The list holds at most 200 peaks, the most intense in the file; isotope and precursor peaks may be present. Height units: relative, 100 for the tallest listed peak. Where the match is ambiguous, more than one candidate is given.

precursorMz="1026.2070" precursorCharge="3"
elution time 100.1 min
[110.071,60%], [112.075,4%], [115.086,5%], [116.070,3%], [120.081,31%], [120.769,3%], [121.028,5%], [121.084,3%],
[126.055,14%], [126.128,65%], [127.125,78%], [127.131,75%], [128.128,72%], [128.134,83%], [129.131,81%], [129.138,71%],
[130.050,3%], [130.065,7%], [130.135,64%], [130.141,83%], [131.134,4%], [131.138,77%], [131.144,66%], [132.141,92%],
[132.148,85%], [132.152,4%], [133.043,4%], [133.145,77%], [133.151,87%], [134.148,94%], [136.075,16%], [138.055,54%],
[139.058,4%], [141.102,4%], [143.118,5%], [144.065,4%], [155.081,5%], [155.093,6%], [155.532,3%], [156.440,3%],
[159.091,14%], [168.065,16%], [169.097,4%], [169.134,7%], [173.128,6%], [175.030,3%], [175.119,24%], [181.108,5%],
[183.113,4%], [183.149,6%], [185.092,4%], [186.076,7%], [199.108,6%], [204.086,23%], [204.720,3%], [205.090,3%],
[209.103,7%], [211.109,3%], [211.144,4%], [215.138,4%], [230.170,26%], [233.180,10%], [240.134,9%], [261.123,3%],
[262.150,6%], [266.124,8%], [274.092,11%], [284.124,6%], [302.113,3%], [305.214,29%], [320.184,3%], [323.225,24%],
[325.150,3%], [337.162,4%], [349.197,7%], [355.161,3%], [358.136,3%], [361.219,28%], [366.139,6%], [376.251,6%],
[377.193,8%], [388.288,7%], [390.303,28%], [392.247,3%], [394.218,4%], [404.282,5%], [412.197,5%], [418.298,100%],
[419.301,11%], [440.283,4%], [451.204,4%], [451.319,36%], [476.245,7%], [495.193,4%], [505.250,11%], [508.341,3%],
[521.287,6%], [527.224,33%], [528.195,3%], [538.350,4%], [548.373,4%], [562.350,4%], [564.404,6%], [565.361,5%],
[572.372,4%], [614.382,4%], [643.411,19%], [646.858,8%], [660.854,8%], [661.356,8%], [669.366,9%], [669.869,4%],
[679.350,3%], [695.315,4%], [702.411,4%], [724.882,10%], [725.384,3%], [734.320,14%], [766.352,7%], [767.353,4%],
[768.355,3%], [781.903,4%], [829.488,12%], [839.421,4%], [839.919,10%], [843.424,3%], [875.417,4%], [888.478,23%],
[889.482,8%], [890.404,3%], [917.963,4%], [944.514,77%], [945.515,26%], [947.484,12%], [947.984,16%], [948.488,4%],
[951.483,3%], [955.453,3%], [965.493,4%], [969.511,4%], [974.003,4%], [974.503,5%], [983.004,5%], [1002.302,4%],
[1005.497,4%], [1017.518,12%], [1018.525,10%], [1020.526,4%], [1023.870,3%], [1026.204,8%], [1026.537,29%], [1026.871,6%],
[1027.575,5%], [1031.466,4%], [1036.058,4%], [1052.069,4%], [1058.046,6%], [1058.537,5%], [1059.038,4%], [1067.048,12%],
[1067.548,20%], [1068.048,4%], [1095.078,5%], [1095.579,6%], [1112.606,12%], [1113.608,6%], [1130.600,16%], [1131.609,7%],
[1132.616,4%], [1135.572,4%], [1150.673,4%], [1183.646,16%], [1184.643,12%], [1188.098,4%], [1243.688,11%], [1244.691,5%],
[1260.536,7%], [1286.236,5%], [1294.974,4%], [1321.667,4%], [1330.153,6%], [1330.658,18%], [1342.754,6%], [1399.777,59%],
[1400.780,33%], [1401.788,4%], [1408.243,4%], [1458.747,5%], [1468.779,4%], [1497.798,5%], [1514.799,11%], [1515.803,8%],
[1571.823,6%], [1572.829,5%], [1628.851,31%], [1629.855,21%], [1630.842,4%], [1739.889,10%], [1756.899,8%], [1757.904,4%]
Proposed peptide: [TMTpro]-LPGAWDPAAHQGGN[Deamidated]GVLLEGELIDVSR (confidence 99%)
Matched intensity: 76%
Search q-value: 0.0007
Protein match: Arpin (ARPIN, Q7Z6K5)
Position in protein: 20-46
Residues the ladder does not order: P2-G3, P7-A8, G20-E21
Explained peaks: y1 (175.12); y2 (262.15); y3 (361.22); y4 (476.25); y6 (702.41); y8 (888.48); y9 (1017.52); y10 (1130.60); y11 (1243.69); y12 (1342.75); y13 (1399.78); y14 (1514.80); y15 (1571.82); y16 (1628.85); y17 (1756.90); y18++ (947.48); y19++ (983.00); y21++ (1067.05); y26++ (1330.15); b1 (418.30); b3 (572.37); b4 (643.41); b5 (829.49); b6 (944.51); b8 (1112.61); b9 (1183.65); b10++ (660.85); b11++ (724.88); b13++ (781.90); b14++ (839.42); b17++ (974.00); b21++ (1188.10); y17-NH3 (1739.89); y21-H2O++ (1058.05); b17-NH3++ (965.49); a1 (390.30); parent-NH3+++ (1020.53); parent+++ (1026.20); int(PA-CO) (141.10); int(PG) (155.08); int(PA) (169.10); int(AH-CO) (181.11); int(AH) (209.10); int(PAA) (240.13); int(HQ) (266.12); int(DPA) (284.12); int(WD) (302.11); int(AHQ) (337.16); int(DPAA) (355.16); int(QGGN[Deamidated]) (358.14); int(PAAH) (377.19); int(PGAW) (412.20); int(PAAHQ) (505.25); int(PGAWD) (527.22); imm. H (110.07); imm. W (159.09); cleaved tag (305.21); reporter (126.13); reporter (127.13); reporter (127.13); reporter (128.13); reporter (128.13); reporter (129.13); reporter (129.14); reporter (130.14); reporter (130.14); reporter (131.13); reporter (131.14); reporter (131.14); reporter (132.14); reporter (132.15); reporter (132.15); reporter (133.15); reporter (133.15); reporter (134.15); b1 13C (419.30); b10++ 13C (661.36); b11++ 13C (725.38); y8 13C (889.48); b6 13C (945.52); y18++ 13C (947.98); y18++ 13C2 (948.49); b17++ 13C (974.50); y9 13C (1018.53); y21++ 13C (1067.55); y21++ 13C2 (1068.05); b8 13C (1113.61); y10 13C (1131.61); y10 13C2 (1132.62); b9 13C (1184.64); y11 13C (1244.69); y13 13C (1400.78); y13 13C2 (1401.79); y14 13C (1515.80); y15 13C (1572.83); y16 13C (1629.86); y17 13C (1757.90)

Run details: Organism of origin: Homo sapiens. Proteins were proteolysed with trypsin. Spectra from Orbitrap Exploris 480, fragmentation method HCD.